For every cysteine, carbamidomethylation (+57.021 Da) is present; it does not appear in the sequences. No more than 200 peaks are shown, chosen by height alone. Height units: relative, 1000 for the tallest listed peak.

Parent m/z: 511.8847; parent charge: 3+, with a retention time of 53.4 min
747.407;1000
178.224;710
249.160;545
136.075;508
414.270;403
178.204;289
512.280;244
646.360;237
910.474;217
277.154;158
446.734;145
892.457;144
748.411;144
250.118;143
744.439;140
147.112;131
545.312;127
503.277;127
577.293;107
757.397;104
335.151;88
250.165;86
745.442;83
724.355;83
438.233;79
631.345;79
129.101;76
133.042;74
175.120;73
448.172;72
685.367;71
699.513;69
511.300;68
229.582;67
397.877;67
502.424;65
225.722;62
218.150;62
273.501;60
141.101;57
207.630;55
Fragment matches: y1 175.120, y2 335.151, y3 577.293, y4 724.355, a1 133.042
Ranking:
- CNEVFCFK(+114.04)CR	90%
Theoretical neutral mass: 1532.6323 Da | Mass error: -0.0 ppm | Share of listed intensity explained: 6% | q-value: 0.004 | Source protein: E3 ubiquitin-protein ligase ARIH2 (ARIH2, O95376) | Residues: 252-261 | Neutral mass: 1532.632 Da
Likely co-fragmented peptide: LYTTMPVAK [z=2] - y1 147.112, y2 218.150, b2 277.154, y4 414.270, y5 545.312, y6 646.360, y7 747.407, y8 910.474

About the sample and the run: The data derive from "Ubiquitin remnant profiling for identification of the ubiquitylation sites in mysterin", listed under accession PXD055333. The sample was taken from Homo sapiens. Conditions of this sample: strain: HEK293T; material: cells; genotype: mysterin wild type overexpression; extract: K-ε-GG ubiquitin remnant peptide enrichment. The enzyme used for digestion was trypsin. How were the spectra acquired? On Orbitrap Fusion Lumos, using HCD.